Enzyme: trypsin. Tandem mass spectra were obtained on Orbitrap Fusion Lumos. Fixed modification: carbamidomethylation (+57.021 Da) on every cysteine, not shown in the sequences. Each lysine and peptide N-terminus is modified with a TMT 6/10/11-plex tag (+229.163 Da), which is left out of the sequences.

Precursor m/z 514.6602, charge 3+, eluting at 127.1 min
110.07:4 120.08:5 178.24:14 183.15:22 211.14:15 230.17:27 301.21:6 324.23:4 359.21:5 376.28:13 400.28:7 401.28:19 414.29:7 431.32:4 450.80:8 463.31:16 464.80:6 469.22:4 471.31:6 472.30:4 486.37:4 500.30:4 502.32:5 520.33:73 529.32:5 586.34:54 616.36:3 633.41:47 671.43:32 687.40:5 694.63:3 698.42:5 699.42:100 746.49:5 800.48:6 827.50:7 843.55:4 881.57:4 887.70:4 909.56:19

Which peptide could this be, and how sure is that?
{"ELGGIPIIGSK": "almost certain"}

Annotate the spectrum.
int IP-CO	183.15
int IP	211.14
cleaved tag	230.17
int IPI	324.23
b1	359.21
y1	376.28
y2	463.31
b2	472.30
y3-H2O	502.32
y3	520.33
b3	529.32
b4	586.34
y4	633.41
a5	671.43
b5	699.42
y5	746.49
y6	843.55
a7	881.57
b7	909.56

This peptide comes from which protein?
Armadillo repeat-containing domain-containing protein (LYPLA2, A0ABI7XYJ4), residues 164 to 174.

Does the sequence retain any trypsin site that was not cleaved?
No missed sites.

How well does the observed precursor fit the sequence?
Taking 514.6604 as the calculated m/z, the error equals -0.4 ppm.